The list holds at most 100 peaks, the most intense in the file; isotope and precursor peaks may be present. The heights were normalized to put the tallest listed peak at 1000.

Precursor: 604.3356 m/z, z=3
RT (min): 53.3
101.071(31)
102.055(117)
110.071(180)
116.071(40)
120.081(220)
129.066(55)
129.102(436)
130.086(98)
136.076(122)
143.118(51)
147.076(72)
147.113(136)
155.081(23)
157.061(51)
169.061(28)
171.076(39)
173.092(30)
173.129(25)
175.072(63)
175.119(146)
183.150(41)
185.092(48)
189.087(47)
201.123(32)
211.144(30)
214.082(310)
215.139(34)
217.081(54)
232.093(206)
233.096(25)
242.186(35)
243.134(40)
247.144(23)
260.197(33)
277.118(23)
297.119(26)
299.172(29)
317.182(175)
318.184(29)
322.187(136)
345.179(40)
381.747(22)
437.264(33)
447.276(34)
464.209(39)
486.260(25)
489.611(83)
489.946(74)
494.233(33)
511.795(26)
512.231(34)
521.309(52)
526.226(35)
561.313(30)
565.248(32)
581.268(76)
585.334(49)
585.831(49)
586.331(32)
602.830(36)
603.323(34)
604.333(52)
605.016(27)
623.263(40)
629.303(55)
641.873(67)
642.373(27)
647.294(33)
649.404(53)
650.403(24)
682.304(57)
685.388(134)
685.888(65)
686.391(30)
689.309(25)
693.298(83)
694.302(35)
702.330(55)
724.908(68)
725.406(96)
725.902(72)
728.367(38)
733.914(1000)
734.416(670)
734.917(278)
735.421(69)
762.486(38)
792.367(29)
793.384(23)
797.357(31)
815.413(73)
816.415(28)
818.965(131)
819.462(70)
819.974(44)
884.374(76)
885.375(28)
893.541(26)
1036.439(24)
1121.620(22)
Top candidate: SSGLPSIFEAHIAGLRR (near certain)
Modified residues: none; Formula: C80H131N25O23; Calculated monoisotopic mass: 1809.9850 Da; Precursor error: +0.0 ppm; Share of listed intensity explained: 64%; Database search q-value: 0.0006; Residues the ladder does not order: A10-R16
Fragment annotation:
101.071  internal-AG-28
102.055  imm(E)
110.071  imm(H)
120.081  imm(F)
129.066  internal-AG
147.076  a2
157.061  b2-18
173.129  internal-SI-28
175.072  b2
175.119  y1
183.150  internal-LP-28
185.092  internal-PS
201.123  internal-SI
211.144  internal-LP
214.082  b3-18
232.093  b3
233.096  b3 isotope
277.118  internal-FE
317.182  a4
318.184  a4 isotope
322.187  internal-AHI
345.179  b4
447.276  y8^2
511.795  y9^2
585.334  y10^2
585.831  y10^2 isotope
586.331  y10^2 2nd isotope
604.333  parent^3
641.873  y11^2
642.373  y11^2 isotope
685.388  y12^2
685.888  y12^2 isotope
686.391  y12^2 2nd isotope
724.908  y13-18^2
725.406  y13-17^2
725.902  y13-17^2 isotope
733.914  y13^2
734.416  y13^2 isotope
734.917  y13^2 2nd isotope
735.421  y13^2 3rd isotope
818.965  y15^2
819.462  y15^2 isotope
893.541  y8

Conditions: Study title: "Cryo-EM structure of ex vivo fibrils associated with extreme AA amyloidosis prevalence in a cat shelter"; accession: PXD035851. The sample analysed here came from Felis catus. Sample details: strain: domestic short hair; material: kidney; health: AA amyloidosis with renal failure; setting: animal shelter. Proteins were cut into peptides with trypsin. For these measurements the instrument was Q Exactive and fragmentation was done by HCD.